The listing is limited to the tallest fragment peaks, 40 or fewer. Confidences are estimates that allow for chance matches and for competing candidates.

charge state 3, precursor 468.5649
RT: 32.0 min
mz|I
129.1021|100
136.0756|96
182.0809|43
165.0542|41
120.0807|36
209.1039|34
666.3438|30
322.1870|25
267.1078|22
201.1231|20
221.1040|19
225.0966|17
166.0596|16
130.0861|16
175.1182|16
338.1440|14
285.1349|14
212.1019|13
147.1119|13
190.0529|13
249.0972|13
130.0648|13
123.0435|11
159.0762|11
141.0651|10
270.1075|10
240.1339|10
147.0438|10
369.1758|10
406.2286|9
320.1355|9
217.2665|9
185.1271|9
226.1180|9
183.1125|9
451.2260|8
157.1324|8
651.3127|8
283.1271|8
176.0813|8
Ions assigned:
immonium Y 136.0756
a2 157.1324
y1 182.0809
b2 185.1271
b4++ 226.1180
y2 283.1271
internal AHE-H2O 320.1355
b3 322.1870
internal AHE 338.1440
b4 451.2260
b6 651.3127
Top candidate: IAHEAEKDLNTY 99%
Formula: C61H94N16O22; Calculated mass: 1402.6729 Da; Precursor error: +0.0 ppm; Explained intensity: 30%; Cleavages seen: 6 of 11; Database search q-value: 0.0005; Measured neutral mass: 1402.673 Da; Termini: one end was not made by the enzyme

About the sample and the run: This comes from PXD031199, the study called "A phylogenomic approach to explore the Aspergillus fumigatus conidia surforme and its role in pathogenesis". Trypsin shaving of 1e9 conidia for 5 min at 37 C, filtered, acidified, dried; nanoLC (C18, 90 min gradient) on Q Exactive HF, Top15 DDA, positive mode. The sample was digested using trypsin. Measured on Q Exactive HF.